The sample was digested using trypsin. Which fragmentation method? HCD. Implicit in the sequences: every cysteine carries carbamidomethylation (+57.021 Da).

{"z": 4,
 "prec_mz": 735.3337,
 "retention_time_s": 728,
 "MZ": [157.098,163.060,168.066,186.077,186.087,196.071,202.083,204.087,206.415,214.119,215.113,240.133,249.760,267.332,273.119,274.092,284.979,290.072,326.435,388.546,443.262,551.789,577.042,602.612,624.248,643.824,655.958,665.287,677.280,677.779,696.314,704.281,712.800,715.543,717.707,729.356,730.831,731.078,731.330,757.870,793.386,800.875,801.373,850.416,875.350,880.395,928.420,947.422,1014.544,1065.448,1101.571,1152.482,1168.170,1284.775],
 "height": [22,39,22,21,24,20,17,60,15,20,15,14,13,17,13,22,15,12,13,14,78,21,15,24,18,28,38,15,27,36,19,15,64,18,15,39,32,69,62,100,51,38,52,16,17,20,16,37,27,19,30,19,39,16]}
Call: VGGSGGGGHGGGGGGGSSNAGGGGGGASGGGANSKPAQK - 90%
Modifications: none | Elemental formula: C112H180N46O48 | Precursor error: -0.0 ppm | Bond coverage: 12 of 38 | Neutral mass: 2937.306 Da
Peak annotations:
ion	m/z
y4+	443.262
y11+	1014.544
y12+	1101.571
y15++	643.824
y18++	729.356
y19++	757.870
y20++	793.386
y21++	850.416
y37++++	696.314
b2+	157.098
b3+	214.119
b16+	1065.448
b17+	1152.482
b19++	677.280
b20++	712.800
b20-NH3++	704.281
b26-NH3++	875.350
precursor-H2O++++	730.831
precursor-NH3++++	731.078
int(NA)	186.087
int(SN)	202.083
int(SNA)	273.119
b19++ M+1	677.779
precursor-NH3++++ M+1	731.330